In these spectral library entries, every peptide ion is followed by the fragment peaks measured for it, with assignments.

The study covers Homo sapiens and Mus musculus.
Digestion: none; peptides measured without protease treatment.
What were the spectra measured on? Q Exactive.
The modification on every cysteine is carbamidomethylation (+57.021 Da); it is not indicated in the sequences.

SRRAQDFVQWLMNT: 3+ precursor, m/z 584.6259
102.055	2	y1-H2O
104.053	7	immonium M
120.066	6	y1
130.049	5	?
130.065	5	?
159.091	14	immonium W
179.048	2	?
199.071	4	?
216.097	16	y2-H2O
217.081	19	y2-NH3
234.108	9	y2
246.090	4	internal MN
330.110	2	?
347.137	4	y3-H2O
348.121	5	y3-NH3
599.333	2	b5
637.331	2	?
714.360	20	b6
861.431	4	b7
932.504	3	a8
960.502	11	b8
977.526	2	?
1060.562	8	a9
1071.531	6	b9-NH3
1088.557	74	b9
1145.573	4	?
1229.616	2	?
1230.635	11	?
1246.646	46	a10
1258.654	8	?
1274.629	89	b10
1342.699	2	?
1359.724	36	a11
1370.696	3	b11-NH3
1387.703	100	b11
1490.760	15	a12
1518.756	52	b12
1604.805	3	a13
1632.795	20	b13
1734.852	9	?
Certainty: 0.99